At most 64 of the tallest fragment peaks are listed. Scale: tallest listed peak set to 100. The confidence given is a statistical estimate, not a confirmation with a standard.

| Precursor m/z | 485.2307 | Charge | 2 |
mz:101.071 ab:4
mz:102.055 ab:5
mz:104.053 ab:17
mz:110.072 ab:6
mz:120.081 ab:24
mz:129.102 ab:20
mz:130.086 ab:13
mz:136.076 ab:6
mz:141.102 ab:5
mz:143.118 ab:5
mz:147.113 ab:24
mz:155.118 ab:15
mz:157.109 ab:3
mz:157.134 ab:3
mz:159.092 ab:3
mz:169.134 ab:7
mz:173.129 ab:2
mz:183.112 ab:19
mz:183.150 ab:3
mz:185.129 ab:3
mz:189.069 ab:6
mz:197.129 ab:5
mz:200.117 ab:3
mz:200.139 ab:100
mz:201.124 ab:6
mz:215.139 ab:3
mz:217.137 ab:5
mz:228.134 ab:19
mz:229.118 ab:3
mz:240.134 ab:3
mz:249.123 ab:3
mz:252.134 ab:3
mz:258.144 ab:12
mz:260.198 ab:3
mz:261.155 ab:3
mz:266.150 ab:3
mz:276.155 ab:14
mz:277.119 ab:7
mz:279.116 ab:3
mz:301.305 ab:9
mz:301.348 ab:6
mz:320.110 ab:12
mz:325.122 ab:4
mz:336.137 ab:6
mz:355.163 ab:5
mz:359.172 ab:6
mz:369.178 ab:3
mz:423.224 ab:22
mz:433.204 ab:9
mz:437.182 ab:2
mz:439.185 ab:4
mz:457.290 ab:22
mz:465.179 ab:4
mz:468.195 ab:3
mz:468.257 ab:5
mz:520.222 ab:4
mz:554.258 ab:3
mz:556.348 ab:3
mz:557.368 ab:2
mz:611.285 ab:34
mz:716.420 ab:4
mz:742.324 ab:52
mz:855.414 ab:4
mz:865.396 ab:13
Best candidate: NLMGMFEK
P(correct): 99%
Close rivals: none close
Modifications: none | Theoretical neutral mass: 968.4460 Da | Mass error: +0.9 ppm | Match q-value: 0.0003 | From protein: Rab GDP dissociation inhibitor alpha (Gdi1, P50396) | Organism: Mus musculus | Observed mass: 968.447 Da | Termini: one end was not made by the enzyme
Labelled peaks:
ion	m/z
E immonium	102.055
M immonium	104.053
F immonium	120.081
y1-H2O	129.102
y1-NH3	130.086
y1	147.113
int MG	189.069
a2	200.139
b2	228.134
int FE-CO	249.123
y2-H2O	258.144
y2	276.155
int FE	277.119
int MF	279.116
int MGM	320.110
int GMF	336.137
b3	359.172
y3	423.224
int GMFE	465.179
y5	611.285
y6	742.324
y7	855.414

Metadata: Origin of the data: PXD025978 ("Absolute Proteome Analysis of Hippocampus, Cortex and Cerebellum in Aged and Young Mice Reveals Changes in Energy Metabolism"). Sampled organism(s): Mus musculus. Sample details: strain: C57BL/10J; extract: SDS lysate, MED FASP LysC and trypsin digest. The peptides come from proteins digested with trypsin. Run on Q Exactive HF, fragmented with HCD.